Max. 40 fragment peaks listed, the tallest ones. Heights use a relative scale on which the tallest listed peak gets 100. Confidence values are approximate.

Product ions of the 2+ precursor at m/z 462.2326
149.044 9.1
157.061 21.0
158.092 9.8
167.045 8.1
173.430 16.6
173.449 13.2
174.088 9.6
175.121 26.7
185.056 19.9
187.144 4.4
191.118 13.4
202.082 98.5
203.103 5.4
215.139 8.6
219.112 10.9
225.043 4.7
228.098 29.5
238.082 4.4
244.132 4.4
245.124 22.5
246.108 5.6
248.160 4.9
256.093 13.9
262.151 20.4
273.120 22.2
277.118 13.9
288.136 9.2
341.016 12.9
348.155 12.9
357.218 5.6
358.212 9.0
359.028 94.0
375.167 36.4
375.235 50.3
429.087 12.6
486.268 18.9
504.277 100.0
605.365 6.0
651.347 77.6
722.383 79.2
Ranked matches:
* SNAFEISR: very strong
PTMs: none
Formula: C39H62N12O14
Calculated mass: 922.4508 Da
Precursor error: -0.2 ppm
Protein's organism: Clostridioides difficile
Stretches of unproven order: S1-N2
Marked peaks: 158.092 y1-NH3, 174.088 a2, 175.121 y1, 185.056 b2-NH3, 191.118 AF-CO internal, 202.082 b2, 219.112 AF internal, 244.132 y4-NH3(2+), 245.124 a3, 256.093 b3-NH3, 262.151 y2, 273.120 b3, 277.118 FE internal, 348.155 AFE internal, 358.212 y3-NH3, 375.235 y3, 486.268 y4-H2O, 504.277 y4, 651.347 y5, 722.383 y6

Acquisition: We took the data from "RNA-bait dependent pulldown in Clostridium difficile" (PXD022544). Taxon: Clostridioides difficile 630. Experimental condition: strain: 630; material: cell lysate; extract: RNA-bait pull-down eluate (streptavidin beads). The proteins were cleaved with trypsin. Data were collected with HCD fragmentation on Orbitrap Fusion.